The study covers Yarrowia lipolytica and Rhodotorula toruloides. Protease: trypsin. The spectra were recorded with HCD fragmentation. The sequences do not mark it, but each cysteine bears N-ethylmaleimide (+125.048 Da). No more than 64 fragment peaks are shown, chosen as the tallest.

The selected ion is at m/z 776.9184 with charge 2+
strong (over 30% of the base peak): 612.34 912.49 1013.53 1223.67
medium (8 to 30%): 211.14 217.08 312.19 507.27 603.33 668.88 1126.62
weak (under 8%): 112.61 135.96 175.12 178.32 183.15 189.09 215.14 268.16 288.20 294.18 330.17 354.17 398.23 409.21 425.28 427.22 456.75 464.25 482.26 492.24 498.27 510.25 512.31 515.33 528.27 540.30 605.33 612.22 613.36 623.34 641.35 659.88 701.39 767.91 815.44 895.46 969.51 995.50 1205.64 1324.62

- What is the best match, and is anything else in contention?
    TDLPLTPNGENIIR [near certain]

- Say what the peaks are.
  y1: 175.12
internal-LP-CO: 183.15
a2: 189.09
internal-LP: 211.14
internal-LT: 215.14
b2: 217.08
y2: 288.20
internal-PLT-H2O: 294.18
internal-PLT: 312.19
b3: 330.17
b4-H2O: 409.21
internal-LPLT: 425.28
b4: 427.22
y8++: 456.75
y9-H2O++: 498.27
y9++: 507.27
a5: 512.31
y4: 515.33
b5: 540.30
y11-H2O++: 603.33
y11++: 612.34
a6: 613.36
b6-H2O: 623.34
b6: 641.35
y12-H2O++: 659.88
y12++: 668.88
y6: 701.39
p-H2O++: 767.91
y7: 815.44
y8-NH3: 895.46
y8: 912.49
y9: 1013.53
y10: 1126.62
y11: 1223.67

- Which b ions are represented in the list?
  b2, b3, b4, b5 and b6.